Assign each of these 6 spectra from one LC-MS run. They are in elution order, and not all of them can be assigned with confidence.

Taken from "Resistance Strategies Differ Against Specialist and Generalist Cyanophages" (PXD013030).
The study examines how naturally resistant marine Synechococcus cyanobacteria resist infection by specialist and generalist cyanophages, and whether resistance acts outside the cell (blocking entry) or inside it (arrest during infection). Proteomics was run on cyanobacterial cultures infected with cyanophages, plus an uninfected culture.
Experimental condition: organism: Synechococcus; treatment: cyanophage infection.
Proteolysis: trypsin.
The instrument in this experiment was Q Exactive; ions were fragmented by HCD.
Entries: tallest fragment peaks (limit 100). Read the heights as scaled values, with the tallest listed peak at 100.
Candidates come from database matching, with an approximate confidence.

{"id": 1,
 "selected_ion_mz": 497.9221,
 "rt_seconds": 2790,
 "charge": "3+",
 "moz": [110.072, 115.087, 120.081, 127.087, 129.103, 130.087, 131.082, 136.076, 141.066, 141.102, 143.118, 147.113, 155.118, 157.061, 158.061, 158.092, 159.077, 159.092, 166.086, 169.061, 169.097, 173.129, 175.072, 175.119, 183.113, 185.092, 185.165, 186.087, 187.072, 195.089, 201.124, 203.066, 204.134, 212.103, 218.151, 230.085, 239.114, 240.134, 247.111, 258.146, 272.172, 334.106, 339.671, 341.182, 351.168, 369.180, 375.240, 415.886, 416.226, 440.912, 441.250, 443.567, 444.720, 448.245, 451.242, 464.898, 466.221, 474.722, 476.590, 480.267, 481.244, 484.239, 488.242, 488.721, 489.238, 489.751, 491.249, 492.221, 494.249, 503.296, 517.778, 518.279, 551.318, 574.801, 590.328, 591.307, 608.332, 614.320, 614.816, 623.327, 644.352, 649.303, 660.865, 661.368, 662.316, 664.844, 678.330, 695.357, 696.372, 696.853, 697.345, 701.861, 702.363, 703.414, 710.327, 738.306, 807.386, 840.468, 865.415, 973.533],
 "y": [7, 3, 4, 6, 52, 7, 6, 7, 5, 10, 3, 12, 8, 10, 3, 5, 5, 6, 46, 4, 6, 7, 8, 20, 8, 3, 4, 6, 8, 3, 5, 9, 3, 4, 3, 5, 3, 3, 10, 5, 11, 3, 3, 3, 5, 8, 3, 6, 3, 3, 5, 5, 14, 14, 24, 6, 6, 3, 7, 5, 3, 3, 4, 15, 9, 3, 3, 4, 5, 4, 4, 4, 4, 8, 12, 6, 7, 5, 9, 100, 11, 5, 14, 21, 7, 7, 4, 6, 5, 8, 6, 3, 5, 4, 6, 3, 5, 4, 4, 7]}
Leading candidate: VM[Oxidation]PNH[Carbamidomethyl]HLSQTVR, 0.65 / VM[Oxidation]PNHH[Carbamidomethyl]LSQTVR, 0.10
Labelled peaks for the leading candidate: {"623.327": "y10++", "175.119": "y1", "590.328": "y5", "247.111": "b2", "614.816": "y10-NH3++", "696.853": "y11++", "574.801": "y9++", "183.113": "b2-CH4SO", "110.072": "imm(H)", "664.844": "y11-CH4SO++", "476.590": "prec-CH4SO+++", "464.898": "y11+++", "415.886": "y10+++", "158.092": "y1-NH3", "614.320": "y10-H2O++", "518.279": "y8++ isotope", "703.414": "y6", "517.778": "y8++", "503.296": "y4", "840.468": "y7", "375.240": "y3"}

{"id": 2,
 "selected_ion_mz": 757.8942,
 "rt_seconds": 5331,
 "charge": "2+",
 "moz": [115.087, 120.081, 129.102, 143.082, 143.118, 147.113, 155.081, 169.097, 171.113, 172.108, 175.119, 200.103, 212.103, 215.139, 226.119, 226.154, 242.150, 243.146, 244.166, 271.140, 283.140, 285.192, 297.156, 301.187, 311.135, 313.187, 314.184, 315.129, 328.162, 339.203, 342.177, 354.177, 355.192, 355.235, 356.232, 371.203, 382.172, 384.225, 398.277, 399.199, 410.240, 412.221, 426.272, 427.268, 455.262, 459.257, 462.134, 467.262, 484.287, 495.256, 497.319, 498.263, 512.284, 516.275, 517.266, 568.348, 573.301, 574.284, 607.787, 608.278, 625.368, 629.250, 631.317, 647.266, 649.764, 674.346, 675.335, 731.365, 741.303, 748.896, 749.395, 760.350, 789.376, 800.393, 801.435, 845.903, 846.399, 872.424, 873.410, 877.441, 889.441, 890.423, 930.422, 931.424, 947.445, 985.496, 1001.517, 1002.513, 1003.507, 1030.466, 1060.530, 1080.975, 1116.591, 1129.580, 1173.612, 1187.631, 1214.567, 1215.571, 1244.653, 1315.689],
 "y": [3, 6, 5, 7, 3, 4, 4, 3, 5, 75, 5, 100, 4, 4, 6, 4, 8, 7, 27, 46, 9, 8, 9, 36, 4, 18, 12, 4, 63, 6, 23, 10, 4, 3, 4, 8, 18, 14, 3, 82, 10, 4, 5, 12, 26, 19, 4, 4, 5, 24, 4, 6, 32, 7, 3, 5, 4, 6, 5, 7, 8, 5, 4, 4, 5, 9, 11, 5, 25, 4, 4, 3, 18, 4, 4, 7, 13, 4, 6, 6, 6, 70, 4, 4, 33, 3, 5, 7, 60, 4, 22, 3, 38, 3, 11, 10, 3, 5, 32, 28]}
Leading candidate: AAGQALTTP[Oxidation]PLESSR, 0.20 / AAGQALTTPP[Oxidation]LESSR, 0.20
Labelled peaks for the leading candidate: {"200.103": "b3", "399.199": "b5", "172.108": "a3", "328.162": "b4", "1003.507": "y9", "1116.591": "y10", "512.284": "b6", "1315.689": "y12", "495.256": "b6-NH3", "382.172": "b5-NH3", "313.187": "internal-QAL", "1187.631": "y11", "371.203": "a5", "143.082": "b2", "574.284": "y5-NH3", "175.119": "y1", "484.287": "a6", "749.395": "prec-H2O++ isotope", "573.301": "y5-H2O", "748.896": "prec-H2O++", "311.135": "b4-NH3", "215.139": "internal-LT", "985.496": "y9-H2O", "115.087": "a2"}

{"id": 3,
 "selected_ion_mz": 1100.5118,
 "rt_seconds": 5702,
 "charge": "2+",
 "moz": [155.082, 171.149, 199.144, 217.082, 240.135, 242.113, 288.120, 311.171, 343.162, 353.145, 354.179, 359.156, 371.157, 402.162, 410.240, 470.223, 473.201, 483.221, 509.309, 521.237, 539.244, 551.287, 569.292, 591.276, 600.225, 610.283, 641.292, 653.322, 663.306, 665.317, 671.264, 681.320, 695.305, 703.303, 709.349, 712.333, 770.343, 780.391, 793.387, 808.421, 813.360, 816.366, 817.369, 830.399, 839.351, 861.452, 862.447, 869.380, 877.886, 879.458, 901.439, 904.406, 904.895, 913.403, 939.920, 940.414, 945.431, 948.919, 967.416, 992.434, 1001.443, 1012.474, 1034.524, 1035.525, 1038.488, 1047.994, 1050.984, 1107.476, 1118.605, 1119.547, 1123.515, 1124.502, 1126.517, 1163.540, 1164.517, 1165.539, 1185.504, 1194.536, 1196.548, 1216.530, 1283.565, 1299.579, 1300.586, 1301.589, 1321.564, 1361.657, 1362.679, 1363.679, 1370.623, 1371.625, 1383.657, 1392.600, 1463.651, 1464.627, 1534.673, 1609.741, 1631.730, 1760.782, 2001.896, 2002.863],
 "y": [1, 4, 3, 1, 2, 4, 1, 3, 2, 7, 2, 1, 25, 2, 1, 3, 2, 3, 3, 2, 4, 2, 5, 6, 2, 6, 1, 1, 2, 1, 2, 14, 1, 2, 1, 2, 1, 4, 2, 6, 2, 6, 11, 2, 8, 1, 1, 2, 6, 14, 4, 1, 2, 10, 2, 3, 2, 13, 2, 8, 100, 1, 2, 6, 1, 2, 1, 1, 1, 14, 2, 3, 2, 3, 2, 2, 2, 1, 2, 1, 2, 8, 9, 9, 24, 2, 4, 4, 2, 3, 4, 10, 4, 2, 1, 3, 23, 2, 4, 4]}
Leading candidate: no confident match

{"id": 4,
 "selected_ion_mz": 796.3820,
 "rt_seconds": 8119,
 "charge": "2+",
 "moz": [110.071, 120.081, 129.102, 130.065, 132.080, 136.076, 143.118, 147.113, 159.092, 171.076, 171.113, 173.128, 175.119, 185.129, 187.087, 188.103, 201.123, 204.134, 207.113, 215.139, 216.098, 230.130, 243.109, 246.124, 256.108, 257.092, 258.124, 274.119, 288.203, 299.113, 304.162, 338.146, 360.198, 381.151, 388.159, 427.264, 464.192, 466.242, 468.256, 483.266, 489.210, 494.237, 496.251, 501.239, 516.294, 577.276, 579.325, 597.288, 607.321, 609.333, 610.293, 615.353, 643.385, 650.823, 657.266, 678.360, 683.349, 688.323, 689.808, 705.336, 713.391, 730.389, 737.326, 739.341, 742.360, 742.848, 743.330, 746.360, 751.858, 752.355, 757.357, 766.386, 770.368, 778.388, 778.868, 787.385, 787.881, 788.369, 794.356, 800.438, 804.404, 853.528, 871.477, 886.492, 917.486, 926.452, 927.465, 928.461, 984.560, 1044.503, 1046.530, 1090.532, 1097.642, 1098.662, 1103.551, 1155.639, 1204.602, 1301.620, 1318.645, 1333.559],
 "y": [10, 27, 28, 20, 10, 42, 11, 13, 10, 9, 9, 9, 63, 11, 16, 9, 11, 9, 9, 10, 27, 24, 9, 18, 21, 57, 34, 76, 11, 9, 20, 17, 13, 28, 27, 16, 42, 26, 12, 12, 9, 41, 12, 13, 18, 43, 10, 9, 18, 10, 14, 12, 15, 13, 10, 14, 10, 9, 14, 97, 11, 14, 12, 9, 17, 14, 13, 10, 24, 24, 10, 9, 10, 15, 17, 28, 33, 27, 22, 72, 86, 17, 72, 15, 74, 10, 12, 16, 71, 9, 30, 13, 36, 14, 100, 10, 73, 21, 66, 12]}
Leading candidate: AW[Oxidation]NTGELVQLC[Carbamidomethyl]ER, 0.75
Labelled peaks: {"1103.551": "y9", "705.336": "y5", "804.404": "y6", "274.119": "b2", "917.486": "y7", "1204.602": "y10", "1318.645": "y11", "175.119": "y1", "577.276": "y4", "464.192": "y3", "1046.530": "y8", "216.098": "internal-NT", "388.159": "b3", "752.355": "y12-NH3++", "751.858": "y12-H2O++", "256.108": "b2-H2O", "1301.620": "y11-NH3", "304.162": "y2", "246.124": "a2", "650.823": "y11-H2O++", "159.092": "imm(W)", "657.266": "b6-H2O", "188.103": "internal-NT-CO", "489.210": "b4"}

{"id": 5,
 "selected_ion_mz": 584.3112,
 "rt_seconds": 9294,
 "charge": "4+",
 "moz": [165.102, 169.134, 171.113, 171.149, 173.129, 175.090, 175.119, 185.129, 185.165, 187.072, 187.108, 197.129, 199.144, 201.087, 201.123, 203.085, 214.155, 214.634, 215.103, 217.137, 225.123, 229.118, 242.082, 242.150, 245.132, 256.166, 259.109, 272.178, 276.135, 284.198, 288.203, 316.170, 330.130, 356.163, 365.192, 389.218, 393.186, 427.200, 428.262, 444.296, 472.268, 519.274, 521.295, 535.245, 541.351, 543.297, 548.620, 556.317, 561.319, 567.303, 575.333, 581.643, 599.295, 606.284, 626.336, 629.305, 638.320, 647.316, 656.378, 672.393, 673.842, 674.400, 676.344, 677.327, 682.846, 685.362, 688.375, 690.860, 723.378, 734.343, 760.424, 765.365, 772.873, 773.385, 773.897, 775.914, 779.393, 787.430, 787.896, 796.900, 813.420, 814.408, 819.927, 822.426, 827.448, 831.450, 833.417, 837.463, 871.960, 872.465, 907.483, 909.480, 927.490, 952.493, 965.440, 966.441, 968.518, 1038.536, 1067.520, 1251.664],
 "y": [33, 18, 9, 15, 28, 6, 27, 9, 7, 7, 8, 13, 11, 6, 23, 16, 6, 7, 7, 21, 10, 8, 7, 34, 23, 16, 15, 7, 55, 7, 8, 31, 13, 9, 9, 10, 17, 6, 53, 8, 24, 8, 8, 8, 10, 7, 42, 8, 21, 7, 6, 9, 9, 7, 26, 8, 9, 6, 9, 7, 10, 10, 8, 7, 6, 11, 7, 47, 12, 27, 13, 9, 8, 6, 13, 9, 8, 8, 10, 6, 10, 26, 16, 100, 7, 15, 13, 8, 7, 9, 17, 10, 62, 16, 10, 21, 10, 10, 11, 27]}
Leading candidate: FQLMAVPTGHPSVHAGQMVGLR via the M+1 peak, 0.90
Cleavages seen: 15 of 21
Stretches of unproven order: F1-Q2, G9-H10, P11-V13, G16-Q17, V19-G20
Labelled peaks: {"822.426": "y16++", "276.135": "b2", "548.620": "y16+++", "316.170": "internal-LMA", "1251.664": "y12", "175.119": "y1", "626.336": "y12++", "393.186": "internal-PTGH", "907.483": "y18++", "831.450": "y8", "259.109": "b2-NH3", "773.897": "y15++", "760.424": "y7", "723.378": "y14++", "813.420": "y16-H2O++", "389.218": "b3", "968.518": "y9", "365.192": "internal-VHAG", "581.643": "y17+++", "872.465": "y17++ isotope", "444.296": "y4", "288.203": "y2", "871.960": "y17++", "575.333": "y5"}

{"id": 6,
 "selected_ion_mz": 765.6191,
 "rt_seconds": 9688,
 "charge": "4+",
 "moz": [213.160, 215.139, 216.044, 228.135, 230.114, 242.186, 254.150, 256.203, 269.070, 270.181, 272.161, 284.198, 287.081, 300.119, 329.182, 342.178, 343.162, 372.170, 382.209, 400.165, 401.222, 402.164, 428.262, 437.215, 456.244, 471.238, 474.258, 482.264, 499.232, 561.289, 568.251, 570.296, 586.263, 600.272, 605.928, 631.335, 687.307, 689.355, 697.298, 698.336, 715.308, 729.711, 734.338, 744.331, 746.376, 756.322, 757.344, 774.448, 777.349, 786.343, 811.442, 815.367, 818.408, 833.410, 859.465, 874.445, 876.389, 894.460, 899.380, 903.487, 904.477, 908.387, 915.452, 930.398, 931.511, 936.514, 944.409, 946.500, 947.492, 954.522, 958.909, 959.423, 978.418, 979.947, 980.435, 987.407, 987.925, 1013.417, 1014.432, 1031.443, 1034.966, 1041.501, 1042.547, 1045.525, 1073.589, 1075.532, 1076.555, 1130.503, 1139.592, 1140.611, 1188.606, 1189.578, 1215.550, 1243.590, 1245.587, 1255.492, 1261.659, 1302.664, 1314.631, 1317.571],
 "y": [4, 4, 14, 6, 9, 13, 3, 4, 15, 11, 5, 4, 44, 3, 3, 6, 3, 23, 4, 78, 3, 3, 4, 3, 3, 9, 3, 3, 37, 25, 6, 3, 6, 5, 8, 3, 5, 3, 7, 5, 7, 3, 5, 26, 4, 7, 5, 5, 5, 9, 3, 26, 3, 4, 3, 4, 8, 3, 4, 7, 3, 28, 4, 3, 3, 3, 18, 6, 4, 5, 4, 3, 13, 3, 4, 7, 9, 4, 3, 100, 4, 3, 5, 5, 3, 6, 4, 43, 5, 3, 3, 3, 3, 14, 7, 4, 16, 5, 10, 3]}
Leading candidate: GLTQVLSTATLGTPSDAQEM[Oxidation]DDLHPSTEK via the M+1 peak, 0.90
Cleavages seen: 9 of 28
Stretches of unproven order: G1-T3, Q4-L11, P14-Q18, E19-M20, P25-K29
Labelled peaks: {"908.387": "y16++", "561.289": "y5", "978.418": "y18-H2O++", "876.389": "y16-CH4SO++", "605.928": "y16+++", "987.407": "y18++", "698.336": "y6", "272.161": "b3", "954.522": "b10-H2O", "382.209": "b4-H2O", "1034.966": "y19-H2O++", "899.380": "y16-H2O++", "958.909": "y17++", "254.150": "b3-H2O", "811.442": "y7", "1317.571": "y11", "482.264": "b5-NH3", "1041.501": "y9", "1215.550": "y23-NH3++"}